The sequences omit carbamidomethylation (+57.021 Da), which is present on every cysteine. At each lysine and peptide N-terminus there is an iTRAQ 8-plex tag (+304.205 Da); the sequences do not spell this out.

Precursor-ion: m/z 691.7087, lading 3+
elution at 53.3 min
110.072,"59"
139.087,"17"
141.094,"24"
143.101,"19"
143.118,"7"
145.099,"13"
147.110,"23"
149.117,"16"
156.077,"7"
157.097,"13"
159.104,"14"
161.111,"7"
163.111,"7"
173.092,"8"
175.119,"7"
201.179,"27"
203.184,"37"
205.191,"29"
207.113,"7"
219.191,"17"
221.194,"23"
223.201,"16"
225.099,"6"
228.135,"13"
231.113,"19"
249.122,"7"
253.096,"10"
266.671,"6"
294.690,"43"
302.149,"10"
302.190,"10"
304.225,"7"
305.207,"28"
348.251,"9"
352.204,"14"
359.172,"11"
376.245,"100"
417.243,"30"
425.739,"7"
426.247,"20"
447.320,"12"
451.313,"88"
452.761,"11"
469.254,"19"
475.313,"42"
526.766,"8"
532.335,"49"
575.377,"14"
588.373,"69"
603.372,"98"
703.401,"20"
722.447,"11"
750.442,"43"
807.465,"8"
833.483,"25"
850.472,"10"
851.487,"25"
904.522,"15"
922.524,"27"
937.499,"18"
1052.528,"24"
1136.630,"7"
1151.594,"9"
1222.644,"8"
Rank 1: AVGAFTAVDSFDHK
Estimated confidence: 99%
Modifications: only the fixed ones
Elemental formula: C80[13C]14H145N23[15N]2O27
Calculated monoisotopic mass: 2072.1152 Da
Precursor error: -5.3 ppm
Intensity explained: 66%
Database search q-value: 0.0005
Order not fixed by the main ion series: none
Ion assignments: 110.072 [imm H]; 157.097 [int. VG]; 173.092 [int. TA]; 228.135 [int. VGA]; 231.113 [int. FT-H2O]; 249.122 [int. FT]; 294.690 [y2++]; 348.251 [a1+]; 352.204 [y3++]; 376.245 [b1+]; 425.739 [y4++]; 447.320 [a2+]; 451.313 [y1+]; 469.254 [y5++]; 475.313 [b2+]; 526.766 [y6++]; 532.335 [b3+]; 575.377 [a4+]; 588.373 [y2+]; 603.372 [b4+]; 703.401 [y3+]; 722.447 [a5+]; 750.442 [b5+]; 833.483 [b6-H2O+]; 850.472 [y4+]; 851.487 [b6+]; 904.522 [b7-H2O+]; 922.524 [b7+]; 937.499 [y5+]; 1052.528 [y6+]; 1136.630 [b9+]; 1151.594 [y7+]; 1222.644 [y8+]

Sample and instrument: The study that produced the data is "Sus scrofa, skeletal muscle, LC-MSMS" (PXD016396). Sample species: Sus scrofa domesticus. Proteins were cut into peptides with trypsin. The instrument was Orbitrap Fusion, and the fragmentation method was HCD.